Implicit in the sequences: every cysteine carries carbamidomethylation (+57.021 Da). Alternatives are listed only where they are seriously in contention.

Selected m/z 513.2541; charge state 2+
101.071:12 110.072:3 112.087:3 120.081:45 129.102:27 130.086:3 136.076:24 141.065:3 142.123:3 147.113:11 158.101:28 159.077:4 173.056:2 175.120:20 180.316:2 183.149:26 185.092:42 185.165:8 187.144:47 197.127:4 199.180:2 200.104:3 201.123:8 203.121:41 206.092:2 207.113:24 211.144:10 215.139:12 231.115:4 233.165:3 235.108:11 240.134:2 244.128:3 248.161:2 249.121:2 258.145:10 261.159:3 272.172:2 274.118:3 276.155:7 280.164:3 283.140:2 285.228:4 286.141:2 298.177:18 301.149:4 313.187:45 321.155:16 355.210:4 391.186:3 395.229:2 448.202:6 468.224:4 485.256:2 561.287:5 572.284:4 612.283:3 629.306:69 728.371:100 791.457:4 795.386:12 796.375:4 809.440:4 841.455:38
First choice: MVSFLGDEK
How sure: secure
PTMs: none
Theoretical neutral mass: 1024.4899 Da
Matched intensity: 21%
Assigned peaks:
120.08 → imm F
203.12 → a2
129.10 → y1-H2O
795.39 → y7
147.11 → y1
258.15 → y2-H2O
276.16 → y2
448.20 → y4
561.29 → y5
231.12 → b2
130.09 → y1-NH3
391.19 → y3
Likely interfering peptide: SPIVGSFYR, 2+, precursor 513.28. Ions: y1 175.12, b2 185.09, b3 298.18, y4 572.28, y5 629.31, y6 728.37, y7 841.46

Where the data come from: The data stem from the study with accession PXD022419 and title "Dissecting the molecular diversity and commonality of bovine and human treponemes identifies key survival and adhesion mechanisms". Conditions of this sample: organism: Treponema pedis; material: cell pellet. The sample was digested using trypsin. The instrument was Q Exactive.